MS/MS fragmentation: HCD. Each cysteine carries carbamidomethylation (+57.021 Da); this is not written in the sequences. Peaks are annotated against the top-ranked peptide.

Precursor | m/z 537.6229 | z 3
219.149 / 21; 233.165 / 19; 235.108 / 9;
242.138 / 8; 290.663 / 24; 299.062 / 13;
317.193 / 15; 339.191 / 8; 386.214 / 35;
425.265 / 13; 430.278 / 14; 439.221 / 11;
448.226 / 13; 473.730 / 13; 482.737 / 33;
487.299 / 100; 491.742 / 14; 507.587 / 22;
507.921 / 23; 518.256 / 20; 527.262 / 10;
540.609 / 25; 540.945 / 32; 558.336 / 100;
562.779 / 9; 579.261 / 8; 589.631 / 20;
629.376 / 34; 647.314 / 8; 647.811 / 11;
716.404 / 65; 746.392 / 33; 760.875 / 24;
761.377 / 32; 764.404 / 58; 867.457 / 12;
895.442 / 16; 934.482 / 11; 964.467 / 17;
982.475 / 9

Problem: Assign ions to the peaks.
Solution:
- 317.193: y3
- 430.278: y4
- 487.299: y5
- 558.336: y6
- 629.376: y7
- 716.404: y8
- 934.482: y10
- 386.214: b4
- 242.138: b5(2+)
- 290.663: b6(2+)
- 339.191: b7(2+)
- 764.404: b8
- 895.442: b9
- 448.226: b9(2+)
- 982.475: b10
- 491.742: b10(2+)
- 527.262: b11(2+)
- 562.779: b12(2+)
- 746.392: b8-H2O
- 439.221: b9-H2O(2+)
- 964.467: b10-H2O
- 482.737: b10-H2O(2+)
- 518.256: b11-H2O(2+)

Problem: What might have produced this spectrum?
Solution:
1. GTARPPPSMSAAGLAAR | high, 99%